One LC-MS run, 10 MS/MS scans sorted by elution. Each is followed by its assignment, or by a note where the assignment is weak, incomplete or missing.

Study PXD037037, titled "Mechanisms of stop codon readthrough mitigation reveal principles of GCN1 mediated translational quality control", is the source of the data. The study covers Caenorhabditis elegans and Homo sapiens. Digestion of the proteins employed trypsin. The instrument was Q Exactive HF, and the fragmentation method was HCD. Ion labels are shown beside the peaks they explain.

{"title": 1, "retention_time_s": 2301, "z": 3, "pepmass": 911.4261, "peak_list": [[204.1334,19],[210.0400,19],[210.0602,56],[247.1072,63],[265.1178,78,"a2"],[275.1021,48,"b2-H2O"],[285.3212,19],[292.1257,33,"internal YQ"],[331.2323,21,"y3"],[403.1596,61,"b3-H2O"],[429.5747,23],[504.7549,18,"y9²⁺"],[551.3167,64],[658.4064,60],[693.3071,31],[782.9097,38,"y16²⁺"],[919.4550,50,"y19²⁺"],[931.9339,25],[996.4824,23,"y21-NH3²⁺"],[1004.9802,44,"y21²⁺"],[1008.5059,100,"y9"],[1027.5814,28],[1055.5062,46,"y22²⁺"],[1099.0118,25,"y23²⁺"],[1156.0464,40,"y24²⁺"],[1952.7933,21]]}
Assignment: EYQNSTGNSADGAAGATKPNEAHEAIK isolated at M+1
Match confidence: 90%
Formula: C112H175N35O45 | Matched intensity: 59%

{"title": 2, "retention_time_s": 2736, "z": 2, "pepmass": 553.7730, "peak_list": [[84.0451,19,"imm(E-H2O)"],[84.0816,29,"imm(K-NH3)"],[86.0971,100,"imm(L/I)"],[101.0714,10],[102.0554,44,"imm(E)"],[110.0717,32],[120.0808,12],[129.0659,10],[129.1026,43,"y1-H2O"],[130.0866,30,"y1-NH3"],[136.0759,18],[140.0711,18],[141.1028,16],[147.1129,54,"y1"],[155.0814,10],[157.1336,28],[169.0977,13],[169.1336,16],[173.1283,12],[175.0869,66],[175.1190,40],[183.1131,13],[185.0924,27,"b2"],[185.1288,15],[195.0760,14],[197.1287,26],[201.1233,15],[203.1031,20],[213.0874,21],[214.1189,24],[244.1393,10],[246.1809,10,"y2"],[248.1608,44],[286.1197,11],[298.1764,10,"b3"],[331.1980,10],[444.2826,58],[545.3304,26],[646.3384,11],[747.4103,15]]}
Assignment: SPLSETMDVK
Match confidence: 15%
Close rivals: VNVAAESMER isolated at M+1 (confidence 10%)
The fragments do not clearly separate these candidates.

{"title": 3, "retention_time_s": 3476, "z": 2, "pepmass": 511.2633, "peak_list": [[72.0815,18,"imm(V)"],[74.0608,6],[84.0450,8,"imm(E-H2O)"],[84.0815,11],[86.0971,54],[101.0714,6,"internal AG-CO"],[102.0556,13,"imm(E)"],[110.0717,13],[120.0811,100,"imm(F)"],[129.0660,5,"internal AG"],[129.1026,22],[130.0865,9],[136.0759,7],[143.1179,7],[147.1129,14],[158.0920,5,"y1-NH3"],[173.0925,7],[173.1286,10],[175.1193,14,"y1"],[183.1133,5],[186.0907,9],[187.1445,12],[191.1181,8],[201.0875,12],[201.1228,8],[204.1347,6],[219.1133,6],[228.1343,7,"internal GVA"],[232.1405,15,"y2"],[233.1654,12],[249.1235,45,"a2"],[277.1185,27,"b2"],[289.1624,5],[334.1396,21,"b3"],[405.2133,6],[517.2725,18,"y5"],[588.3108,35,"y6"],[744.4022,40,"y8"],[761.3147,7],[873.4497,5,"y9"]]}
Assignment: FEGVAGVEGR isolated at M+1
Match confidence: 99%
Formula: C44H69N13O15 | Matched intensity: 60%

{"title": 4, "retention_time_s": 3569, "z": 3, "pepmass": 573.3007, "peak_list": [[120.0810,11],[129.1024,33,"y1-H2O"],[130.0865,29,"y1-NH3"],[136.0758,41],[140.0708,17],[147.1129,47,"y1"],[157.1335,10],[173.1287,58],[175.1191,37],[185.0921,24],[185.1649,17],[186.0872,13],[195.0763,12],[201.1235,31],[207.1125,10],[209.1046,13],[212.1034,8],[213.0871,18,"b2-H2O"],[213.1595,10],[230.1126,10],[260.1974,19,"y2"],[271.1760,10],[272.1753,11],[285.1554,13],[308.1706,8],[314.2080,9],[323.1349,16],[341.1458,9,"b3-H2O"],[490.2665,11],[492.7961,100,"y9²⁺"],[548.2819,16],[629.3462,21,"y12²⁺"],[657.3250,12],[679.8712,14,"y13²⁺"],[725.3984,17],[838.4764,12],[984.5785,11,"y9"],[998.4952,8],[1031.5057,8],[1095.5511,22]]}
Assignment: ETQTSADPGRETALLK isolated at M+1
Match confidence: 90%
Formula: C71H121N21O28 | Matched intensity: 38%

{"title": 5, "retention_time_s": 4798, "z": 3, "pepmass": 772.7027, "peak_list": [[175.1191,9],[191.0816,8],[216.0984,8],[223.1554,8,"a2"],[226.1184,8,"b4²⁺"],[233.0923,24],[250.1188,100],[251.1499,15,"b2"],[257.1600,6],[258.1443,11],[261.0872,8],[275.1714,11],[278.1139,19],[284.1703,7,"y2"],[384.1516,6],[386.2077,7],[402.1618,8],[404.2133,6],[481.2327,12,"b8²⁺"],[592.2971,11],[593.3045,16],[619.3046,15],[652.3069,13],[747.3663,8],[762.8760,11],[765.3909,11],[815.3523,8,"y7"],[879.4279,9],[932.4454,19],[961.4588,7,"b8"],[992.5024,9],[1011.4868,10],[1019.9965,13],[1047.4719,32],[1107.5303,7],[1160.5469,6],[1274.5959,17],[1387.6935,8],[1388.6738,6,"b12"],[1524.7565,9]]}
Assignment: IHEAHLMEIQAN[+0.9840]LAESDEHK
Match confidence: 55%
Close rivals: IHEAHLMEIQ[+0.9840]ANLAESDEHK (confidence 20%)
Localization is not certain.

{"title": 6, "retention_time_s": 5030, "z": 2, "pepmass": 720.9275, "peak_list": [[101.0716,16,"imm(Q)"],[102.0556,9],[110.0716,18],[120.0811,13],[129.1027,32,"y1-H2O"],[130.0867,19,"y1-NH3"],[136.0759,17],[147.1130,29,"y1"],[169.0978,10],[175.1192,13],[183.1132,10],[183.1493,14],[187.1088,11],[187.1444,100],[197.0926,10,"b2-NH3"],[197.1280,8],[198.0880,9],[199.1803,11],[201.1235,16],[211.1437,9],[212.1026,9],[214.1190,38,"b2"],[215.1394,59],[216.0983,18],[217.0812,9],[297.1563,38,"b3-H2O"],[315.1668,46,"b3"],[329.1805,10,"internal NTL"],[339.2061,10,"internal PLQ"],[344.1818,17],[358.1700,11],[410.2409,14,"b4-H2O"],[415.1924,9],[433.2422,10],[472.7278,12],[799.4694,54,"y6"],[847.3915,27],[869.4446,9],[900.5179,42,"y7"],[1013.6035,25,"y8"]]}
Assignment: VNTLITPLQQK[+58.0055]K
Match confidence: 70%

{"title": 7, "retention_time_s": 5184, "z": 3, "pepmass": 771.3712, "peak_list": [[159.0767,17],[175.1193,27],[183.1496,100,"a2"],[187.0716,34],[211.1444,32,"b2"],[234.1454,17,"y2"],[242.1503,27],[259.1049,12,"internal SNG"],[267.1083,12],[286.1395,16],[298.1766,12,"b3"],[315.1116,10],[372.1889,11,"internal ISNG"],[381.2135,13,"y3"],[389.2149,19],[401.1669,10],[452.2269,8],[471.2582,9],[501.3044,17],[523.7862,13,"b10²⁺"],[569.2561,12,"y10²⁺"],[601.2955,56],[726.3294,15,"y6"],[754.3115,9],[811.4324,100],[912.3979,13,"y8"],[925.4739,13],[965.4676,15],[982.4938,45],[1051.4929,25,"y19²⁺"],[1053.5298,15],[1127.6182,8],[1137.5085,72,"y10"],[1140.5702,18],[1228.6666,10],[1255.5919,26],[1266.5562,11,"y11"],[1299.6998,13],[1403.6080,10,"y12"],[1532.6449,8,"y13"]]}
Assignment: PISNGIVVEHEPQADSEEFSK
Match confidence: 99%
Formula: C100H154N26O37 | Matched intensity: 41%

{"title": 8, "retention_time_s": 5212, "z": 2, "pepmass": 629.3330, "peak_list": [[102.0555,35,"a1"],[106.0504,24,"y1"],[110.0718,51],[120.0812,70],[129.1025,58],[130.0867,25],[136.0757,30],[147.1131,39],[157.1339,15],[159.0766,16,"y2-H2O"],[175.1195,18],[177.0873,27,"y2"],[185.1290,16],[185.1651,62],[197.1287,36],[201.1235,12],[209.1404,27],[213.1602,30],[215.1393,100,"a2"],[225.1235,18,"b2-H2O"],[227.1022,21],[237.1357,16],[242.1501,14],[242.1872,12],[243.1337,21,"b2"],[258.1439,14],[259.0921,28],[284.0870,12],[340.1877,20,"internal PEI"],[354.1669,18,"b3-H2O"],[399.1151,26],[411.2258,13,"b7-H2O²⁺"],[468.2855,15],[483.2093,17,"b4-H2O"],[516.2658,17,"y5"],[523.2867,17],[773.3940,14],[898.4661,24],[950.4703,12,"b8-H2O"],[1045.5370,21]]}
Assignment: EIEELKPEIAS
Match confidence: 75%

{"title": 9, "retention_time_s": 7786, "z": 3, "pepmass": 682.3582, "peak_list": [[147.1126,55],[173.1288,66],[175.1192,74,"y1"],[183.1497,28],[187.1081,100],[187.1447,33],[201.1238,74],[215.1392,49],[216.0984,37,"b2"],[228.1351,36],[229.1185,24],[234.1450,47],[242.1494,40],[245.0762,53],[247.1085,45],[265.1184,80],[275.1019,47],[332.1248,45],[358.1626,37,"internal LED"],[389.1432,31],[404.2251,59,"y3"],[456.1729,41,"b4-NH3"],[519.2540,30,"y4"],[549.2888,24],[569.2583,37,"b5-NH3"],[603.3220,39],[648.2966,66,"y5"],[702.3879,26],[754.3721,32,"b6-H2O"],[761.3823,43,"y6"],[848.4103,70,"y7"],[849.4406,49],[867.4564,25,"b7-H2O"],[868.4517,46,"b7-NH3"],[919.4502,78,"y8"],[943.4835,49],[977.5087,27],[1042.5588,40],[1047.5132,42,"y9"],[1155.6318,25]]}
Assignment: QSEQLK[+58.0055]ILQASLEDTQR
Match confidence: 75%

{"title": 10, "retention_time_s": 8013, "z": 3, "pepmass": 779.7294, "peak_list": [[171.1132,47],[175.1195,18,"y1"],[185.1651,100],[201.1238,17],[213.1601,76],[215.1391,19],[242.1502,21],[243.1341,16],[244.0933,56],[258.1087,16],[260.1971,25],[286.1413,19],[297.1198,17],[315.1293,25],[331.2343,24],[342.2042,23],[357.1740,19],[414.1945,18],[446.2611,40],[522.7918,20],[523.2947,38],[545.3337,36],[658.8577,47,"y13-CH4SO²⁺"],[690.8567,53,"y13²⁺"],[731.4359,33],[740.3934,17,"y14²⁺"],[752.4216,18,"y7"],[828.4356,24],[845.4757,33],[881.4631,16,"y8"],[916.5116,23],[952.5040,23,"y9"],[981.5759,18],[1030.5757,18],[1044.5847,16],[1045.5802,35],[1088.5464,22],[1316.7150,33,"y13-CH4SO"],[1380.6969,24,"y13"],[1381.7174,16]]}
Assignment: ATQDALQEVPAM[+15.9949]LAEHGLQAAR isolated at M+1
Match confidence: 85%
Formula: C98H162N30O34S | Matched intensity: 21%